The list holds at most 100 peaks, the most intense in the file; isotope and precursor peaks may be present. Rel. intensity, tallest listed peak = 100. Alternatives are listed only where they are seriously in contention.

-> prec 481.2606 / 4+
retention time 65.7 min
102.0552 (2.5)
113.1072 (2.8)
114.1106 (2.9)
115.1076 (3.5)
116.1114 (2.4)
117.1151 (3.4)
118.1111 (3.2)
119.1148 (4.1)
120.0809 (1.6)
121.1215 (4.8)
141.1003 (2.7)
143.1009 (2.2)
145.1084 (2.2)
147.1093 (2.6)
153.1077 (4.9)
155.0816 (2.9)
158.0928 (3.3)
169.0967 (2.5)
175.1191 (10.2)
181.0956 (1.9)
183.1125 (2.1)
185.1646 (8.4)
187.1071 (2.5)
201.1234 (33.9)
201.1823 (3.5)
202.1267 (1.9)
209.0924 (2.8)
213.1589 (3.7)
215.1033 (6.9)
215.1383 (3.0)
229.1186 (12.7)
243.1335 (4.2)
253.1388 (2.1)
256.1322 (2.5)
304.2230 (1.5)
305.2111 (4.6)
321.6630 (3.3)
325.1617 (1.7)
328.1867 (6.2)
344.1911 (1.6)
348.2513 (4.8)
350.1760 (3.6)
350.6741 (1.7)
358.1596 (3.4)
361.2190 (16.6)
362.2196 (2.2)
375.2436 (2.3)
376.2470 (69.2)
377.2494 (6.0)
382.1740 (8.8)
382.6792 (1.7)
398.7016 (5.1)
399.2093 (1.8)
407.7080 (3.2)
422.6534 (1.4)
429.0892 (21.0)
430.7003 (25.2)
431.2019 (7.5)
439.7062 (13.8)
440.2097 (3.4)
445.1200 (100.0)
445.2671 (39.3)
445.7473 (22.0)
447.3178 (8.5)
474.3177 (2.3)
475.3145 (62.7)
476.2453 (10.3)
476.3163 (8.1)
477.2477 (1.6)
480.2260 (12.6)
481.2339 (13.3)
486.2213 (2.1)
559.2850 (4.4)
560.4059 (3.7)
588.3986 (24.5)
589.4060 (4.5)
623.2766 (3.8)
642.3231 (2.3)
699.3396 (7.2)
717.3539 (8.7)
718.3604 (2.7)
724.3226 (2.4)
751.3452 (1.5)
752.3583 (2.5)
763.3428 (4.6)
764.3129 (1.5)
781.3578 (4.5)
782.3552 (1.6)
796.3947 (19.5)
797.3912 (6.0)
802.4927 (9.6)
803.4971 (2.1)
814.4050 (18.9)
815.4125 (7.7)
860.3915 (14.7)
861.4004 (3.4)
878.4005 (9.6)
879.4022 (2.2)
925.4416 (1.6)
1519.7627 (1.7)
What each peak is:
| m/z | ion |
|---|---|
| 175.1191 | y1+ +R |
| 361.2190 | y3+ +SV |
| 476.2453 | y4+ +D |
| 623.2766 | y5+ +M[+15.9949] |
| 724.3226 | y6+ +T |
| 781.3578 | y7+ +G |
| 878.4005 | y8+ +P |
| 439.7062 | y8++ |
| 376.2470 | b1+ +[+304.2054]-A |
| 475.3145 | b2+ +V |
| 588.3986 | b3+ +L |
| 802.4927 | b5+ +VD |
| 158.0928 | y1-NH3+ |
| 344.1911 | y3-NH3+ |
| 559.2850 | y5-CH4SO+ |
| 717.3539 | y7-CH4SO+ |
| 763.3428 | y7-H2O+ |
| 764.3129 | y7-NH3+ |
| 382.1740 | y7-H2O++ |
| 814.4050 | y8-CH4SO+ |
| 860.3915 | y8-H2O+ |
| 407.7080 | y8-CH4SO++ |
| 430.7003 | y8-H2O++ |
| 348.2513 | a1+ |
| 447.3178 | a2+ |
| 560.4059 | a3+ |
| 155.0816 | internal PG |
| 169.0967 | internal SV-H2O |
| 185.1646 | internal VL-CO |
| 187.1071 | internal SV |
| 201.1234 | internal DL-CO |
| 213.1589 | internal VL |
| 215.1033 | internal VD |
| 215.1383 | internal LE-CO |
| 229.1186 | internal DL |
| 243.1335 | internal LE |
| 256.1322 | internal PGT |
| 328.1867 | internal LVD |
| 358.1596 | internal DLE |
| 102.0552 | immonium E |
| 305.2111 | cleaved tag |
| 113.1072 | reporter |
| 114.1106 | reporter |
| 115.1076 | reporter |
| 116.1114 | reporter |
| 117.1151 | reporter |
| 118.1111 | reporter |
| 119.1148 | reporter |
| 121.1215 | reporter |
| 202.1267 | internal DL-CO isotope |
| 362.2196 | y3+ isotope |
| 377.2494 | b1+ isotope |
| 382.6792 | y7-H2O++ isotope |
| 431.2019 | y8-H2O++ isotope |
| 440.2097 | y8++ isotope |
| 476.3163 | b2+ isotope |
| 477.2477 | y4+ isotope |
| 589.4060 | b3+ isotope |
| 718.3604 | y7-CH4SO+ isotope |
| 782.3552 | y7+ isotope |
| 803.4971 | b5+ isotope |
| 815.4125 | y8-CH4SO+ isotope |
| 861.4004 | y8-H2O+ isotope |
| 879.4022 | y8+ isotope |
Top hit: [+304.2054]-AVLVDLEPGTM[+15.9949]DSVR
Certainty: secure
Also possible: nothing close
Molecular formula: C75[13C]7H140N21[15N]O28S
Theoretical neutral mass: 1921.0133 Da
Share of listed intensity explained: 64%
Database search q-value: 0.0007
Precursor neutral mass: 1921.013 Da
Residues whose order the peaks leave open: V4-D5, L6-E7, S13-V14

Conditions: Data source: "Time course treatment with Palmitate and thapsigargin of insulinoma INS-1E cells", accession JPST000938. Taxon: Rattus rattus. Recorded for this sample: material: INS-1E insulinoma cells; strain: INS-1E. Digestion of the proteins employed trypsin. Spectra from LTQ Orbitrap Velos, fragmentation method HCD.